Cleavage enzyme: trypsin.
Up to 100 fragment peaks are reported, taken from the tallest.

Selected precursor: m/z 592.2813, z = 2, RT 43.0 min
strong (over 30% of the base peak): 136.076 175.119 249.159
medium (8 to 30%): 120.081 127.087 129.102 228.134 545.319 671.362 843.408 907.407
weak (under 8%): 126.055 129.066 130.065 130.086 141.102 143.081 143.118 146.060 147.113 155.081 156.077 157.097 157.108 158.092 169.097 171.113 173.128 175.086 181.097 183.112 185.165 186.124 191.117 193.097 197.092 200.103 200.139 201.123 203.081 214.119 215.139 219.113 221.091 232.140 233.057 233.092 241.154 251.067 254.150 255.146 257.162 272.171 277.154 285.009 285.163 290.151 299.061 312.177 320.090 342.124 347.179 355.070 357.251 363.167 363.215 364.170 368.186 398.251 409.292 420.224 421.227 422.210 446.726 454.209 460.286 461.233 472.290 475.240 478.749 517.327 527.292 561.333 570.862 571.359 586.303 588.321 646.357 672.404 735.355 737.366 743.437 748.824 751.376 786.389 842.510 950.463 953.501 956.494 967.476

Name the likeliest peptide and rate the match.
YLGDM[Oxidation]LYHR
Conf.: 0.99
Other contenders: none

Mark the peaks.
y1 (175.119) | y2 (312.177) | y3 (475.240) | y4 (588.321) | y5 (735.355) | y5(2+) (368.186) | y7 (907.407) | y7(2+) (454.209) | b2 (277.154) | y1-H2O (157.108) | y1-NH3 (158.092) | y5-CH4SO (671.362) | y6-CH4SO (786.389) | y7-CH4SO (843.408) | y7-CH4SO(2+) (422.210) | y8-CH4SO (956.494) | a2 (249.159) | int. GDM[Oxidation] (320.090) | imm Y (136.076)

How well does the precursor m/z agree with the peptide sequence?
The computed m/z is 592.2819; the error is therefore -1.0 ppm.

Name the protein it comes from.
Poly(A)-binding protein (PTSG_06559, F2UG57, Salpingoeca rosetta), residues 830 to 838 (other genes whose proteins hold it: 1).